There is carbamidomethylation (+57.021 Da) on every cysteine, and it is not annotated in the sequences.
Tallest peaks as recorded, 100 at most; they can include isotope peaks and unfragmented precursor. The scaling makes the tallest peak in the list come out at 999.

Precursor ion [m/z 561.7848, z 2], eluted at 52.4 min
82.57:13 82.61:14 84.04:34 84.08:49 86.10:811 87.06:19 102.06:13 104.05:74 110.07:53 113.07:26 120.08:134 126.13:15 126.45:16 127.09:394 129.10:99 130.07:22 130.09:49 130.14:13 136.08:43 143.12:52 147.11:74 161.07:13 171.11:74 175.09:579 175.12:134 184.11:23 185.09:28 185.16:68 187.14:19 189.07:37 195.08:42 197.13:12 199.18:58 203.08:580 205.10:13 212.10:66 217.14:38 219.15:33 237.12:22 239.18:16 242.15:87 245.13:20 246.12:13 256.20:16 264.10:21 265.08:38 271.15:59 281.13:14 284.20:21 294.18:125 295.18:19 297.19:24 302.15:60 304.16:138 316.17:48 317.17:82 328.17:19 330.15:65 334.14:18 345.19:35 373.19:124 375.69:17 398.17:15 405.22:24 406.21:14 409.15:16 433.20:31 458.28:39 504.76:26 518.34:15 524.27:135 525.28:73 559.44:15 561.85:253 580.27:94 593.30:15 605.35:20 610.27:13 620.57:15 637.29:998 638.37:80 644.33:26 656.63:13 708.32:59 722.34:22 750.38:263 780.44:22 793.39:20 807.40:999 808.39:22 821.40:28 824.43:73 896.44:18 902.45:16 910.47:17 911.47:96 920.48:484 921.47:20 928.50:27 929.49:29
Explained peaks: 807.40 is y7, 637.29 is y5, 86.10 is immonium L/I, 203.08 is b2, 175.09 is a2, 920.48 is y8, 750.38 is y6, 304.16 is y2, 175.12 is y1, 120.08 is immonium F, 373.19 is b4, 580.27 is y4, 171.11 is int. LG, 104.05 is immonium M, 302.15 is int. MLG, 143.12 is int. LG-CO, 316.17 is b3, 217.14 is int. ML-CO, 345.19 is a4, 84.04 is immonium E-H2O, 433.20 is y3, 284.20 is int. LGI, 245.13 is int. ML, 334.14 is int. GFE, 375.69 is y6(2+), 102.06 is immonium E, 205.10 is int. GF
Likeliest peptide: AMLGIGFEER (0.99)
Modified residues: none | Chemical formula: C49H79N13O15S | Precursor error: +1.0 ppm | From protein: NECAP PHear domain-containing protein (SMACR_01797, A0A8S9A892) | Taxon: Sordaria macrospora | Measured neutral mass: 1121.555 Da

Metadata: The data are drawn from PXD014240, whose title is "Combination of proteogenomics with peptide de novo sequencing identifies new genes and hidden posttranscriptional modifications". This one is from Sordaria macrospora. Sample details: strain: R19027 (wild type); genotype: wild type; genome: PRJNA391581; material: mycelium; time: 7 days; medium: BMM liquid medium; method: trypsin digestion, pH 8. Proteins were subjected to digestion with trypsin.